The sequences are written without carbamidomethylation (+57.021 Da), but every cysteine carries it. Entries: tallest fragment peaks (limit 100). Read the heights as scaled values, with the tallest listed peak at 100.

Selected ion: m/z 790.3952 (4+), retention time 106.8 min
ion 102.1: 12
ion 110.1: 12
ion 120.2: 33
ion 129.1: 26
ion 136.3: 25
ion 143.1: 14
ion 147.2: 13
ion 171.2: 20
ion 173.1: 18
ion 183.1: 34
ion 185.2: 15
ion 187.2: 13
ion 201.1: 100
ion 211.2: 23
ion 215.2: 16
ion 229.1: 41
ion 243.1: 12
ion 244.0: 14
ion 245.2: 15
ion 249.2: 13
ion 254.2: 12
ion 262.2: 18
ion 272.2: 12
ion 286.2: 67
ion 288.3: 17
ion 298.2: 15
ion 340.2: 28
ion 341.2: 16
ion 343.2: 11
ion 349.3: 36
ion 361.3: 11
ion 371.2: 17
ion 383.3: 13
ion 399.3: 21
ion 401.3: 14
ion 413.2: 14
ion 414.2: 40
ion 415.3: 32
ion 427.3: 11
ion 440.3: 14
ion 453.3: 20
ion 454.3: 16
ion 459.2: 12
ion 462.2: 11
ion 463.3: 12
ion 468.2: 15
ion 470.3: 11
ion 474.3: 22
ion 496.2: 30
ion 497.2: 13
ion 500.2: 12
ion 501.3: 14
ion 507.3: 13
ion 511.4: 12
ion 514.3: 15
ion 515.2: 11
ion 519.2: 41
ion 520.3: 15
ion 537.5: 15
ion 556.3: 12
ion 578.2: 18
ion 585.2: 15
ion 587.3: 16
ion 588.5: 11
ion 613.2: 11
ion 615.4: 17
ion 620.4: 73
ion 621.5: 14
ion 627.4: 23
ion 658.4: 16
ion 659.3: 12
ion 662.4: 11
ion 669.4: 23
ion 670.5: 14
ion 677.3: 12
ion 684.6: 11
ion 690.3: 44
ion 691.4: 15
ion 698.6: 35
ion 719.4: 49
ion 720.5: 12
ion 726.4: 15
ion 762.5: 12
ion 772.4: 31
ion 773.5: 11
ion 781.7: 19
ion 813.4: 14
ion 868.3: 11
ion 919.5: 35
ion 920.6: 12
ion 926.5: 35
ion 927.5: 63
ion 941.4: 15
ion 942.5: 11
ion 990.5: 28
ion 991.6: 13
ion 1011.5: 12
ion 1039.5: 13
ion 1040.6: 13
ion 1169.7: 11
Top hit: DLGLDLADNTADVDKPLSDSLAEAVTGLSDK
Estimated confidence: 0.99
Mods: none; Elemental formula: C133H220N34O54; Matched intensity: 39%; Backbone bonds with an ion: 15 of 30; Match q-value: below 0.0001; Organism: Salmonella phage; Neutral mass: 3157.552 Da; Residues whose order the peaks leave open: D1-L2, A7-D8, N9-L21, E23-A24
What each peak is:
147.2,y1
262.2,y2
349.3,y3
462.2,y4
519.2,y5
620.4,y6
719.4,y7
919.5,y9
990.5,y10
229.1,b2
286.2,b3
399.3,b4
514.3,b5
627.4,b6
813.4,b8
129.1,y1-H2O
245.2,y2-NH3
501.3,y5-H2O
1011.5,b10-NH3
201.1,a2
371.2,a4
927.5,b18 2+ or b9
520.3,y5 13C
621.5,y6 13C
720.5,y7 13C
920.6,y9 13C
991.6,y10 13C

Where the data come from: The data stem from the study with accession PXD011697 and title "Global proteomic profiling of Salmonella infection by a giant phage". Species sampled: Salmonella phage SPN3US. Experimental condition: material: cells; medium: M9CA medium with glucose. Enzymatic digestion was performed using trypsin. The instrument used was Orbitrap Fusion Lumos. Fragments were measured at unit resolution, so match them within 0.5 m/z.